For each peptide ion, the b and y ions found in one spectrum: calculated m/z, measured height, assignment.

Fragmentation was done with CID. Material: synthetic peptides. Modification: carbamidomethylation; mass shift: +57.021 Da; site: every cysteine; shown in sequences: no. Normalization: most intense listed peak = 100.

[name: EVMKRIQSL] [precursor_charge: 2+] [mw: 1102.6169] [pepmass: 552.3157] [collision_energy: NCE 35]
m/e	RelativeIntensity	ion
219.13	13	y2
229.12	17	b2
322.68	1	b5++
347.19	7	y3
360.16	2	b3
372.74	18	y6++
379.22	1	b6++
438.26	100	y7++
443.25	15	b7++
460.28	11	y4
486.77	95	b8++
487.79	55	y8++
616.38	70	y5
644.35	17	b5
744.47	60	y6
757.44	17	b6
875.51	57	y7
885.50	23	b7
972.53	5	b8
974.58	1	y8
//

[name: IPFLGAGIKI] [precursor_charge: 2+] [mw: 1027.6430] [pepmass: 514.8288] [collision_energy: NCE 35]
m/e	RelativeIntensity	ion
211.14	4	b2
251.17	1	y5++
260.20	5	y2
279.68	1	y6++
336.23	1	y7++
358.21	7	b3
373.28	1	y3
409.76	4	y8++
430.30	2	y4
449.28	3	b9++
458.29	100	y9++
471.30	3	b4
501.34	2	y5
528.32	1	b5
558.36	16	y6
599.36	1	b6
656.38	6	b7
671.45	9	y7
769.46	17	b8
818.51	17	y8
897.56	4	b9
915.57	12	y9
//

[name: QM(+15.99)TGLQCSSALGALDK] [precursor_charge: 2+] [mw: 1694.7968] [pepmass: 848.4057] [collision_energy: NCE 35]
m/e	RelativeIntensity	ion
262.14	7	y2
276.10	10	b2
375.22	30	y3
377.15	6	b3
431.24	3	y9++
434.17	7	b4
446.26	20	y4
503.28	64	y5
511.25	8	y10++
547.25	14	b5
575.28	3	y11++
616.37	55	y6
660.33	21	y13++
675.31	21	b6
687.40	27	y7
774.44	45	y8
784.38	50	y15++
835.34	9	b7
861.47	29	y9
922.38	4	b8
1009.41	6	b9
1021.50	100	y10
1080.44	10	b10
1149.56	67	y11
1193.53	15	b11
1250.55	4	b12
1262.64	10	y12
1319.66	18	y13
1321.59	17	b13
1420.71	28	y14
1434.67	6	b14
1549.70	7	b15
1567.75	3	y15
//

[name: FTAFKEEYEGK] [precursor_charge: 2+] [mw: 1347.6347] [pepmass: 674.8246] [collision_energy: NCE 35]
m/e	RelativeIntensity	ion
204.13	18	y2
249.12	9	b2
320.16	12	b3
333.18	9	y3
362.69	1	b6++
441.71	6	y7++
467.23	9	b4
496.24	27	y4
515.25	15	y8++
550.77	100	y9++
595.32	6	b5
601.29	56	y10++
625.28	21	y5
724.37	14	b6
754.33	73	y6
853.41	22	b7
882.42	65	y7
1016.47	12	b8
1029.49	50	y8
1100.53	56	y9
1145.52	60	b9
1201.57	3	y10
1202.54	13	b10
//

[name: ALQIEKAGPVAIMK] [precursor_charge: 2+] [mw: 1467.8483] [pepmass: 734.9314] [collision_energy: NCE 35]
m/e	RelativeIntensity	ion
278.15	21	y2
313.19	35	b3
358.21	4	y7++
391.24	20	y3
426.27	23	b4
462.27	17	y4
504.30	31	b10++
522.30	11	y10++
539.82	27	b11++
555.31	26	b5
561.34	15	y5
596.36	11	b12++
642.87	50	y12++
658.40	42	y6
661.88	30	b13++
683.41	27	b6
699.41	60	y13++
715.42	98	y7
754.45	35	b7
786.45	100	y8
811.47	18	b8
908.52	5	b9
914.55	68	y9
1007.59	19	b10
1043.59	62	y10
1078.63	27	b11
1156.68	33	y11
1191.71	36	b12
1284.73	4	y12
1322.75	22	b13
//

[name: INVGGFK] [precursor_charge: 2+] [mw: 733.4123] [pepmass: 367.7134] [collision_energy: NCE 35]
m/e	RelativeIntensity	ion
147.11	2	y1
228.13	57	b2
254.15	1	y5++
294.18	2	y2
311.17	1	y6++
327.20	16	b3
351.20	5	y3
384.22	1	b4
408.22	46	y4
441.25	1	b5
507.29	100	y5
588.31	1	b6
621.34	40	y6
//

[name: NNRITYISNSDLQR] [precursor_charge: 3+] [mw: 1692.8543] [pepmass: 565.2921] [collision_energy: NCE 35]
m/e	RelativeIntensity	ion
175.12	9	y1
193.10	1	b3++
229.09	2	b2
266.15	1	y4++
300.17	7	b5++
303.18	14	y2
309.66	1	y5++
366.69	14	y6++
381.70	32	b6++
385.19	6	b3
410.20	43	y7++
416.26	24	y3
438.24	89	b7++
466.74	28	y8++
481.76	100	b8++
498.28	11	b4
531.29	47	y4
538.78	38	b9++
548.28	33	y9++
582.29	57	b10++
598.80	4	y10++
599.33	25	b5
618.32	50	y5
639.81	14	b11++
655.34	2	y11++
696.35	22	b12++
732.36	59	y6
733.39	25	y12++
760.38	46	b13++
762.39	69	b6
790.41	2	y13++
819.40	98	y7
875.47	56	b7
932.48	8	y8
962.51	12	b8
1076.55	1	b9
1095.54	2	y9
1163.58	1	b10
1196.59	1	y10
1278.61	1	b11
//

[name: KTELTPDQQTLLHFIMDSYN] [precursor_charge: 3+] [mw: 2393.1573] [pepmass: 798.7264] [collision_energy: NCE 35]
m/e	RelativeIntensity	ion
230.15	1	b2
287.17	1	b5++
296.12	3	y2
359.19	1	b3
383.16	3	y3
393.21	1	b7++
457.23	1	b8++
472.28	1	b4
498.18	4	y4
521.26	1	b9++
570.26	1	y9++
571.79	1	b10++
573.32	1	b5
628.33	1	b11++
629.22	12	y5
670.38	2	b6
677.33	2	y11++
684.87	4	b12++
741.36	5	y12++
742.31	41	y6
753.40	6	b13++
785.40	2	b7
805.39	1	y13++
826.94	2	b14++
883.48	52	b15++
889.38	1	y7
911.43	4	y15++
913.46	2	b8
949.00	42	b16++
961.95	3	y16++
1006.51	38	b17++
1018.49	2	y17++
1026.43	2	y8
1041.52	27	b9
1050.03	46	b18++
1131.56	100	b19++
1133.54	3	y19++
1139.52	1	y9
1142.57	1	b10
1252.60	1	y10
1255.65	1	b11
1353.65	1	y11
1368.74	1	b12
1481.71	1	y12
//

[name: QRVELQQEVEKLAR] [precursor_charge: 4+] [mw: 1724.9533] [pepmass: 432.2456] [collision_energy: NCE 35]
m/e	RelativeIntensity	ion
143.09	1	b2++
175.12	3	y1
180.12	1	y3++
192.62	1	b3++
239.15	1	y6+++
244.17	6	y4++
246.16	7	y2
257.14	13	b4++
285.17	4	b2
308.69	3	y5++
358.23	27	y6++
359.24	22	y3
367.54	27	y9+++
384.24	3	b3
441.74	4	b7++
448.25	1	y11+++
456.58	1	b11+++
481.27	10	y12+++
486.78	97	y8++
487.34	100	y4
494.28	1	b12+++
506.26	4	b8++
513.28	36	b4
517.95	1	b13+++
533.31	9	y13+++
550.81	2	y9++
555.80	1	b9++
607.35	44	y10++
616.38	9	y5
620.32	2	b10++
626.36	17	b5
671.87	4	y11++
684.37	1	b11++
715.45	3	y6
721.40	6	y12++
740.91	1	b12++
754.42	2	b6
799.45	1	y13++
844.49	1	y7
882.48	1	b7
972.55	1	y8
1011.52	1	b8
1110.59	1	b9
1239.63	1	b10
//

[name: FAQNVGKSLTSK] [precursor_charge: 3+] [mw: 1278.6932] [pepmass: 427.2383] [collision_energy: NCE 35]
m/e	RelativeIntensity	ion
147.11	1	y1
168.10	1	y3++
219.11	20	b2
234.14	1	y2
268.16	1	y5++
332.21	1	y6++
335.19	4	y3
347.17	2	b3
360.72	7	y7++
373.20	1	b7++
410.25	2	y8++
416.72	1	b8++
448.28	1	y4
461.21	2	b4
467.27	13	y9++
473.26	1	b9++
531.30	100	y10++
535.31	7	y5
560.28	2	b5
566.82	76	y11++
567.30	61	b11++
617.30	1	b6
663.40	1	y6
720.43	3	y7
745.40	1	b7
819.49	1	y8
832.43	1	b8
933.54	1	y9
945.52	1	b9
//

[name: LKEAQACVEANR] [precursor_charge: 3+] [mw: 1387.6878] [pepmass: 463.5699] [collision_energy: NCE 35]
m/e	RelativeIntensity	ion
175.12	4	y1
180.60	1	y3++
186.12	1	b3++
242.19	13	b2
245.12	5	y4++
285.67	4	b5++
289.16	9	y2
294.66	10	y5++
321.18	6	b6++
360.20	39	y3
371.23	1	b3
374.67	18	y6++
401.20	26	b7++
410.19	35	y7++
442.27	24	b4
450.73	26	b8++
474.22	5	y8++
489.24	100	y4
509.74	7	y9++
515.26	14	b9++
550.77	3	b10++
570.32	21	b5
574.26	32	y10++
588.31	54	y5
607.80	2	b11++
638.31	11	y11++
641.36	12	b6
748.34	8	y6
801.39	11	b7
819.38	6	y7
900.46	8	b8
//